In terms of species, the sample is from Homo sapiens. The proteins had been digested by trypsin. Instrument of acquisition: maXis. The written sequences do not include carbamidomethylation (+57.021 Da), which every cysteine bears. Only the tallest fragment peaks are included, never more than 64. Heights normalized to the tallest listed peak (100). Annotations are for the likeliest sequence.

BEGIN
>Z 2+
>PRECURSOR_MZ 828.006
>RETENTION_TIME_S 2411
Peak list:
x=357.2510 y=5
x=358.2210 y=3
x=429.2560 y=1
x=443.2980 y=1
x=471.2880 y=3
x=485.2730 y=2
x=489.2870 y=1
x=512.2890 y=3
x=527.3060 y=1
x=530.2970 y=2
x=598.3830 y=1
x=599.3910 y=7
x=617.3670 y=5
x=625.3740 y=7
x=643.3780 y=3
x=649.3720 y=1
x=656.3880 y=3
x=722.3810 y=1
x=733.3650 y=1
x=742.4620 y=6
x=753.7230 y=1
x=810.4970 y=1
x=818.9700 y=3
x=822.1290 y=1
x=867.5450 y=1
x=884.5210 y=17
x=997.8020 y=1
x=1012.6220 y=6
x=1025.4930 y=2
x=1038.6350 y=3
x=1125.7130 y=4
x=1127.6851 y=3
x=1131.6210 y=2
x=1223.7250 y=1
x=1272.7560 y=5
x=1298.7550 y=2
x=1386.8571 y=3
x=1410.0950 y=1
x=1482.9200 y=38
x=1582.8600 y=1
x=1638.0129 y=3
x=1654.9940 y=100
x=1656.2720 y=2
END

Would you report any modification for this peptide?
Modifications to report: none.

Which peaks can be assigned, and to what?
357.25 -> y3, 617.37 -> y5, 884.52 -> y8, 1012.62 -> y9, 1125.71 -> y10, 1272.76 -> y11, 1482.92 -> y13, 530.30 -> b5, 643.38 -> b6, 1038.64 -> b10, 1298.76 -> b12, 512.29 -> b5-H2O, 625.37 -> b6-H2O, 1654.99 -> parent, 599.39 -> int PLFLK

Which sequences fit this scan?
ATPLFLKPGIPYPIK
Reliability: high, 90%